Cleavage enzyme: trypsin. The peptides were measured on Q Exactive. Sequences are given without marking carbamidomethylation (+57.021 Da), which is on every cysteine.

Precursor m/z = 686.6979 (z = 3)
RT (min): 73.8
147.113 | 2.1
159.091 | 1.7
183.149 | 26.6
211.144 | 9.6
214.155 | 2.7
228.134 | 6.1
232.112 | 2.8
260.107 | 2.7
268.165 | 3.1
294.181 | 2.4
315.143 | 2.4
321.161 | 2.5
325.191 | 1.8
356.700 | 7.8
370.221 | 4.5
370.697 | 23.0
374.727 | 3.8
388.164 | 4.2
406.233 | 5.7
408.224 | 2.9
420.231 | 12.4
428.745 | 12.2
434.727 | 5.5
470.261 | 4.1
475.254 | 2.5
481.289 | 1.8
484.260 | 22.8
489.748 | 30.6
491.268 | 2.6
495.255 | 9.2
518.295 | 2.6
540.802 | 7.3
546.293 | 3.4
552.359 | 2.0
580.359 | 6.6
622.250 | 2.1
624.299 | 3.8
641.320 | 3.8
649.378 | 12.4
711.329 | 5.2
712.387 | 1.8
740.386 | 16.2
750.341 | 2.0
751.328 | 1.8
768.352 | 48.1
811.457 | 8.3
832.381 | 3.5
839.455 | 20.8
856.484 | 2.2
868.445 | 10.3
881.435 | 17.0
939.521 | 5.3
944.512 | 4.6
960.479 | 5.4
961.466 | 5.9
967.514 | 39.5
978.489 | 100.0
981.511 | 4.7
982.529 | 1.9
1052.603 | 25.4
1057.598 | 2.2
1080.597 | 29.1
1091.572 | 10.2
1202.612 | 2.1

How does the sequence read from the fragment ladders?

Neutral mass 2057.072 Da (precursor m/z 686.6979, 3+).

The y ions, taken from the C-terminus, build up from water plus a proton (19.018):
y1 147.113: +128.095 = K
y2 294.181: +147.068 = F
y3 408.224: +114.043 = N
y4 495.255: +87.031 = S
y5 624.299: +129.044 = E
y6 711.329: +87.030 = S
y7 768.352: +57.023 = G
y8 881.435: +113.083 = L/I
y9 978.489: +97.054 = P
y10 1091.572: +113.083 = L/I
How far from the last y ion to MH+? 966.51 = an unassigned stretch

b series from the N-terminal end, starting value H+ (1.007):
b 370.221: +369.214 = an unassigned stretch
b 580.359: +210.138 = possibly L/I + P
b 740.386: +160.027 = C(+57.02)
b 839.455: +99.069 = V
b 967.514: +128.059 = Q
b 1080.597: +113.083 = L/I

From these steps alone: [gap 369.214][gap 210.138]CVQLPLGSESNFK. L is written for L/I.

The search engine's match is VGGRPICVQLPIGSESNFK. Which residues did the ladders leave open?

- VGGR: calculated 369.212, observed 369.214
- PI: calculated 210.137, observed 210.138
The peptide's calculated mass is 2057.073 Da.

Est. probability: 99%
Peak annotations: 147.113 (y1); 183.149 (PI-CO internal); 211.144 (PI internal); 228.134 (VQ internal); 232.112 (CV-CO internal); 260.107 (CV internal); 268.165 (PIG internal); 294.181 (y2); 370.221 (b4); 370.697 (b7^2); 388.164 (CVQ internal); 408.224 (y3); 420.231 (b8^2); 475.254 (b9-H2O^2); 484.260 (b9^2); 489.748 (y9^2); 495.255 (y4); 540.802 (b10^2); 546.293 (y10^2); 552.359 (a6); 580.359 (b6); 624.299 (y5); 711.329 (y6); 712.387 (a7); 740.386 (b7); 750.341 (y7-H2O); 751.328 (y7-NH3); 768.352 (y7); 811.457 (a8); 839.455 (b8); 881.435 (y8); 939.521 (a9); 960.479 (y9-H2O); 961.466 (y9-NH3); 967.514 (b9); 978.489 (y9); 1052.603 (a10); 1080.597 (b10); 1091.572 (y10); 1202.612 (y11-NH3)